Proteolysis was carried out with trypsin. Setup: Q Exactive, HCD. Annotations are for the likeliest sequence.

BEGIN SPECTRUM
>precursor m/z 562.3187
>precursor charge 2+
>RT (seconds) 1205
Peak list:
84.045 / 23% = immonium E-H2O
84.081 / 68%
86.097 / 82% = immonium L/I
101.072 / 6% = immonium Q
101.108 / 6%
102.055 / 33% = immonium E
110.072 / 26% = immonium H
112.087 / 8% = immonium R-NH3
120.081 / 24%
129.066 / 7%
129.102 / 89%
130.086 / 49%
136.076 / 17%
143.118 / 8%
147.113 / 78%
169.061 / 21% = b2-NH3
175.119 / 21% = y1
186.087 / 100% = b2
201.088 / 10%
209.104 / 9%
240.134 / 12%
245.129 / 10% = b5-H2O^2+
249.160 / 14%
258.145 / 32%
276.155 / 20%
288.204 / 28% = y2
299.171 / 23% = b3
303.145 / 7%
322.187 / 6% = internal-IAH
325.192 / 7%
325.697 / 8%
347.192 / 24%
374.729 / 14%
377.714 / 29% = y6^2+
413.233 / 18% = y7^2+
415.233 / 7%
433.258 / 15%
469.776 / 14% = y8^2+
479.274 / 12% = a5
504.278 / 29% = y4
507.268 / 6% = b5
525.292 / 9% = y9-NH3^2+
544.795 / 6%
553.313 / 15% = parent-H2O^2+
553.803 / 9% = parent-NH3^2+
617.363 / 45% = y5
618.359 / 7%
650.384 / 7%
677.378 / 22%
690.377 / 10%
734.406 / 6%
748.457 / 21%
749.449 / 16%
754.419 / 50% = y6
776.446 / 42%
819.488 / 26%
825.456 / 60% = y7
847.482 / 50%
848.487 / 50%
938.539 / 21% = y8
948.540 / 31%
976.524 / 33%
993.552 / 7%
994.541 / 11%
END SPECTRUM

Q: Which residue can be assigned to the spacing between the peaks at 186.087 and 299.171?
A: The residue matching the gap of 113.084 is leucine or isoleucine (L/I), residue mass 113.084.

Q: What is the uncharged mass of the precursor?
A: A neutral mass of 1122.623 Da follows from (m/z − 1.00728) × 2.

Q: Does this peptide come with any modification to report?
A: No.

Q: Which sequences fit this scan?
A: GQIAHLSELR (almost certain)
Probably mixed in: LYRPFVAEK (2+), giving y1 147.11, y2 276.16, y3 347.19, b3 433.26, b5 677.38, b6 776.45, b7 847.48, b8 976.52